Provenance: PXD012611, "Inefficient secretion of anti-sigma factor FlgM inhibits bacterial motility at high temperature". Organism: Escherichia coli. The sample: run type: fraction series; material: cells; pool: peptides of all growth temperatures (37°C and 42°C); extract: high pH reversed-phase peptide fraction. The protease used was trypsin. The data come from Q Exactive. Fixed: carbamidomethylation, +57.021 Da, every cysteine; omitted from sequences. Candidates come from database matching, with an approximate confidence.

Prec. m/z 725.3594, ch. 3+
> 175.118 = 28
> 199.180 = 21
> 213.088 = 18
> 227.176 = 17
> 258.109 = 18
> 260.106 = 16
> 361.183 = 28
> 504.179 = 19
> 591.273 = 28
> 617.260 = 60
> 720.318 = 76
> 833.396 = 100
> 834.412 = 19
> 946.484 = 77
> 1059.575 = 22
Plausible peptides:
1. MQDEILQEQILIETEGER	confident
Mods: none
Chemical formula: C91H152N24O35S
Precursor error: -0.4 ppm
Intensity explained: 93%
Bonds covered: 10 of 17
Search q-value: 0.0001
Organism: Escherichia coli
Order not fixed by the main ion series: M1-Q2, D3-E4, L6-Q9, T14-E15, G16-E17
Fragment matches:
175.118,y1
199.180,internal IL-CO
227.176,internal IL
258.109,internal QE
260.106,b2
361.183,y3
504.179,b4
591.273,y5
617.260,b5
720.318,y6
833.396,y7
946.484,y8
1059.575,y9